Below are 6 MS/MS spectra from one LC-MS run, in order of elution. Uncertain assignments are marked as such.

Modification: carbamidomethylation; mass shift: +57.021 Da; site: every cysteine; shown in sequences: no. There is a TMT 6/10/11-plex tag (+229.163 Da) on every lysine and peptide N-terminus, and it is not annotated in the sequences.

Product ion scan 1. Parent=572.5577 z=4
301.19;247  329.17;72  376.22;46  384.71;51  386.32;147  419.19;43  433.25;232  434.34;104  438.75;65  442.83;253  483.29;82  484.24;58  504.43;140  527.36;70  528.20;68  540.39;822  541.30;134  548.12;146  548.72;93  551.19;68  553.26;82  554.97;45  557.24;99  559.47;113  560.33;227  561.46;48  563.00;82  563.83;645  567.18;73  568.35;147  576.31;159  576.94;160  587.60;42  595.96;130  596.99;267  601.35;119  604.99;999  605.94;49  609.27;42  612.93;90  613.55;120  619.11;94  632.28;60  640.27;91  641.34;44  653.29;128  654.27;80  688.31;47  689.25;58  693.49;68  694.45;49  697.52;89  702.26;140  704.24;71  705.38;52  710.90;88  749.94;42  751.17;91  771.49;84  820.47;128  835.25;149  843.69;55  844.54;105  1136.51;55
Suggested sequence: VGPP[Oxidation]GPSGNAGPP[Oxidation]GP[Oxidation]P[Oxidation]GPAGK, probability 0.65
Ions assigned: y1 376.22 | y2 433.25 | y3 504.43 | y4 601.35 | y6 771.49 | y7 2+ 442.83 | y10 2+ 576.31 | y11 2+ 604.99 | y13 2+ 697.52 | b1 329.17 | b3 483.29 | b5 653.29 | b10 2+ 540.39 | b11 1136.51 | b14 2+ 702.26 | b14-H2O 2+ 693.49 | b15-H2O 2+ 749.94 | a1 or y4 2+ 301.19 | b2 or y6 2+ 386.32 | y12 2+ or y5-H2O 640.27

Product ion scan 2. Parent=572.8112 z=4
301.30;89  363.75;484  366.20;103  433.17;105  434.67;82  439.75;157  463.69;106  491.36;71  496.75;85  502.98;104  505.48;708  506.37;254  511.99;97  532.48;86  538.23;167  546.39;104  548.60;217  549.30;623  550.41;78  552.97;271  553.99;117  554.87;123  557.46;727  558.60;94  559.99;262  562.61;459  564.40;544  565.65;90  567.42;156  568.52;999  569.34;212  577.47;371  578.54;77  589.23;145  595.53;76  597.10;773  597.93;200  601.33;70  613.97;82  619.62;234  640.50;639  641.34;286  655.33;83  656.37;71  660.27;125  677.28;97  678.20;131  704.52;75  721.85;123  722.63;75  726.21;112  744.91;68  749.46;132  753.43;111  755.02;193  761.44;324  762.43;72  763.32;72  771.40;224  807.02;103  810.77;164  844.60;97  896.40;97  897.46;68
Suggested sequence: TGPP[Oxidation]GPSGISGPP[Oxidation]GPP[Oxidation]GPAGK, probability 0.60; alternatively TGPP[Oxidation]GPSGISGP[Oxidation]PGPP[Oxidation]GPAGK, probability 0.05
Same sequence; the site is what is uncertain.
Ions assigned, assuming the first: y2 433.17 | y4 601.33 | y4 2+ 301.30 | y6 771.40 | y11 2+ 597.10 | y12 2+ 640.50 | b5 655.33 | b8 896.40 | b11 2+ 577.47 | b17 2+ 844.60 | y6-H2O 753.43 | b8 13C 897.46

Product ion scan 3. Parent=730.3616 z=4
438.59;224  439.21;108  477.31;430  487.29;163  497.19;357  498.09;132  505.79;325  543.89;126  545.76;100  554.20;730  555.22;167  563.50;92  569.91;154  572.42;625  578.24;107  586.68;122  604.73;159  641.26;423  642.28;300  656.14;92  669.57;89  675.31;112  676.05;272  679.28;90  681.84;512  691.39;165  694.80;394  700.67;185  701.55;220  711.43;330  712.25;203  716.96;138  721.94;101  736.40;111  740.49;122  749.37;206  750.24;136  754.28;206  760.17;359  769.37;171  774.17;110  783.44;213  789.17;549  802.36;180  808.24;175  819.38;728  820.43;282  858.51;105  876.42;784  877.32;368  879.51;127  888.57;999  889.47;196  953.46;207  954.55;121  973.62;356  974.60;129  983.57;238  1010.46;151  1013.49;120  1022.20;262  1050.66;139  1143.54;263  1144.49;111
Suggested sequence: GFSGLQGPP[Oxidation]GPP[Oxidation]GSPGEQGPSGASGPAGPR, probability 0.65
Ions assigned: y5 497.19 | y6 554.20 | y7 641.26 | y9 769.37 | y11 953.46 | y11 2+ 477.31 | y12 1010.46 | y12 2+ 505.79 | y13 2+ 569.91 | y16 2+ 711.43 | y18 2+ 783.44 | y20 2+ 888.57 | y22 2+ 973.62 | y23 2+ 1022.20 | y24 2+ 1050.66 | b4 578.24 | b5 691.39 | b6 819.38 | b7 876.42 | b10 1143.54 | b19 2+ 983.57 | b6-NH3 802.36 | y5 13C 498.09 | y6 13C 555.22 | b6 13C 820.43 | b7 13C 877.32 | y11 13C 954.55 | b10 13C 1144.49

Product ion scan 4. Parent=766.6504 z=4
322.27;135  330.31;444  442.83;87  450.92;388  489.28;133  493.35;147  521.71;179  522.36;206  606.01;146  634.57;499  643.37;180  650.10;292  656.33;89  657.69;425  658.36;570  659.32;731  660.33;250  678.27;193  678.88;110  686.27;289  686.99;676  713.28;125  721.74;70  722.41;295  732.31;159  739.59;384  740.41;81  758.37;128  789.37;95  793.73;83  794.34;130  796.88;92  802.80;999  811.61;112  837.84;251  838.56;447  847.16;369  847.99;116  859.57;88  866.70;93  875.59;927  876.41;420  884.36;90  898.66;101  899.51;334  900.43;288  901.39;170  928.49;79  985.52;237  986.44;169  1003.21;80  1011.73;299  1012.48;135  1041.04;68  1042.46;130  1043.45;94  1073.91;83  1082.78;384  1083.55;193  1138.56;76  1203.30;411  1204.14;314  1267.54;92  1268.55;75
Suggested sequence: GSDGSVGPVGPAGPIGSAGPP[Oxidation]GFP[Oxidation]GAP[Oxidation]GP[Oxidation]K, probability 0.35
Ions assigned: y4 659.32 | y4 2+ 330.31 | y7 2+ 450.92 | y12 2+ 686.27 | y13 2+ 721.74 | y15 2+ 794.34 | y20 2+ 1011.73 | y23 2+ 1138.56 | b6 732.31 | b7 789.37 | b9 985.52 | b10 1042.46 | b13 1267.54 | b15 2+ 739.59 | b17 2+ 811.61 | b18 2+ 847.16 | b19 2+ 875.59 | b23 2+ 1082.78 | b26 2+ 1203.30 | b18-H2O 2+ 837.84 | y2 or b3 489.28 | y4 13C 660.33 | b9 13C 986.44 | b10 13C 1043.45 | b13 13C 1268.55

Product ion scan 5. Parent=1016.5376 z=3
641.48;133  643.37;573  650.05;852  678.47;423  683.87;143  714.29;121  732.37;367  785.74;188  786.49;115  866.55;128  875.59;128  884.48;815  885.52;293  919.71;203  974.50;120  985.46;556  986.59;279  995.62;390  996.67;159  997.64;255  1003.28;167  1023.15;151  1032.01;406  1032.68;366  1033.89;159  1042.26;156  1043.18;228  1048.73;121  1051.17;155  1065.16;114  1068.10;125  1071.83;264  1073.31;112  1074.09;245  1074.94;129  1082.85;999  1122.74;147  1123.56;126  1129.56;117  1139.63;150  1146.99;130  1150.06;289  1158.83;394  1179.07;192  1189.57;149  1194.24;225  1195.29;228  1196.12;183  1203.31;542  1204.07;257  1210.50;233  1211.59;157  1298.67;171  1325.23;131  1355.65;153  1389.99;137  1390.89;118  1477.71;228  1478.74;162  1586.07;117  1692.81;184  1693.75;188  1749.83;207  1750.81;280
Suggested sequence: GSDGSVGPVGPAGPIGSAGPP[Oxidation]GFP[Oxidation]GAP[Oxidation]GPK, probability 0.35
Ions assigned: y4 643.37 | y7 884.48 | y11 1298.67 | y11 2+ 650.05 | y12 1355.65 | y12 2+ 678.47 | y15 2+ 785.74 | y18 2+ 919.71 | y21 2+ 1032.01 | y24 2+ 1158.83 | b6 732.37 | b9 985.46 | b11 1139.63 | b12 1210.50 | b15 1477.71 | b18 1692.81 | b19 1749.83 | b19 2+ 875.59 | b23 2+ 1082.85 | b26 2+ 1203.31 | y21-H2O 2+ 1023.15 | b26-H2O 2+ 1194.24 | b6-H2O or y5 714.29 | b19-H2O 2+ or y7-H2O 866.55 | y7 13C 885.52 | b9 13C 986.59 | b12 13C 1211.59 | b15 13C 1478.74 | b18 13C 1693.75

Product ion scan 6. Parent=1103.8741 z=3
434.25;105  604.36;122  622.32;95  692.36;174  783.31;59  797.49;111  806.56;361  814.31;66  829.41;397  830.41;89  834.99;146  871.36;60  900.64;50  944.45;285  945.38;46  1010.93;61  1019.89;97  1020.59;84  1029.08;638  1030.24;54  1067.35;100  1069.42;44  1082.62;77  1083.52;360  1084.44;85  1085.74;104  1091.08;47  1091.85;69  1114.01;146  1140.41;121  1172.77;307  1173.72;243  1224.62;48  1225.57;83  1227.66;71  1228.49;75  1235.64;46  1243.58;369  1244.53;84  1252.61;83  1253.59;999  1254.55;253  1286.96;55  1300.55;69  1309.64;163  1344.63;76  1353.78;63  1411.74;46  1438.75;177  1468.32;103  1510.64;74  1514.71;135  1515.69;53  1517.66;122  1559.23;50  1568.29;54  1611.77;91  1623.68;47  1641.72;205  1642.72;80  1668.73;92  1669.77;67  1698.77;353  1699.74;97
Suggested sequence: GFP[Oxidation]GPP[Oxidation]GPDGLP[Oxidation]GSMGPP[Oxidation]GTP[Oxidation]SVDHGFLVTR, probability 0.70
Ions assigned: y6 692.36 | y7 829.41 | y8 944.45 | y11 1243.58 | y11 2+ 622.32 | y12 1344.63 | y14 1514.71 | y15 1611.77 | y15 2+ 806.56 | y16 1668.73 | y16 2+ 834.99 | y17 2+ 900.64 | y20 2+ 1029.08 | y21 2+ 1085.74 | y22 2+ 1114.01 | y27 2+ 1353.78 | y29 2+ 1438.75 | b2 434.25 | b4 604.36 | b6 814.31 | b7 871.36 | b9 1083.52 | b10 1140.41 | b11 1253.59 | b14 1510.64 | b15 1641.72 | b16 1698.77 | b25 2+ 1309.64 | b27 2+ 1411.74 | b28 2+ 1468.32 | b29 2+ 1517.66 | b30 2+ 1568.29 | y15-H2O 2+ 797.49 | b11-H2O 1235.64 | b15-H2O 1623.68 | b25-H2O 2+ 1300.55 | b30-H2O 2+ 1559.23 | y11-H2O or a11 1225.57 | y7 13C 830.41 | y8 13C 945.38 | b9 13C 1084.44 | y11 13C 1244.53 | b11 13C 1254.55 | y14 13C 1515.69 | b15 13C 1642.72 | y16 13C 1669.77 | b16 13C 1699.74

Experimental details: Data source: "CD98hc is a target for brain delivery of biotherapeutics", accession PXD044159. Source organism: Homo sapiens. The peptides result from digestion with trypsin. Acquisition details: instrument Orbitrap Fusion, fragmentation CID. Low-resolution MS/MS; allow 0.5 m/z on fragment masses.